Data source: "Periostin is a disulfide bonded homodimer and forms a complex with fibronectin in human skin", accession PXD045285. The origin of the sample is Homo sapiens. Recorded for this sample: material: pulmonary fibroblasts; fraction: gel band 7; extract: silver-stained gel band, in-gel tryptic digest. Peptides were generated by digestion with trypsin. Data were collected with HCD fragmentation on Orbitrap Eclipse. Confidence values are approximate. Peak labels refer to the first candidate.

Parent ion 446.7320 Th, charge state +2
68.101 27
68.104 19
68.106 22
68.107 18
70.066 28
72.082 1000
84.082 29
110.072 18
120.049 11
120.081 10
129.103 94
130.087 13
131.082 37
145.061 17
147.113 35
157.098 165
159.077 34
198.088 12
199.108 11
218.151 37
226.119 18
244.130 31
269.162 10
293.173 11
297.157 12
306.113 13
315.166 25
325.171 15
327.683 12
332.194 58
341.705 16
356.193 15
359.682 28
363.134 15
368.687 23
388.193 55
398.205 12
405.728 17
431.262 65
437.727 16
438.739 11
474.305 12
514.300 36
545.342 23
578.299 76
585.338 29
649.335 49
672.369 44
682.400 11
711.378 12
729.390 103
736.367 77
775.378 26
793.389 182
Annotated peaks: 72.082 [imm V]; 84.082 [imm K-NH3]; 129.103 [a2]; 130.087 [y1-NH3]; 131.082 [internal SA-CO]; 145.061 [internal GS]; 147.113 [y1]; 157.098 [b2]; 159.077 [internal SA]; 218.151 [y2]; 226.119 [b3-H2O]; 244.130 [b3]; 293.173 [y6-CH4SO(2+)]; 297.157 [b4-H2O]; 306.113 [internal SAM[Oxidation]]; 315.166 [b4]; 325.171 [y6(2+)]; 332.194 [y3]; 359.682 [y7-H2O(2+)]; 363.134 [internal GSAM[Oxidation]]; 368.687 [y7(2+)]; 388.193 [y8-H2O(2+)]; 398.205 [b5-CH4SO]; 431.262 [y4]; 437.727 [p-H2O(2+)]; 514.300 [y5-CH4SO]; 578.299 [y5]; 585.338 [y6-CH4SO]; 649.335 [y6]; 672.369 [y7-CH4SO]; 729.390 [y8-CH4SO]; 736.367 [y7]; 775.378 [y8-H2O]; 793.389 [y8]
Best match: VGSAM[Oxidation]VNAK
Estimated confidence: 99%
Theoretical neutral mass: 891.4484 Da; Intensity explained: 89%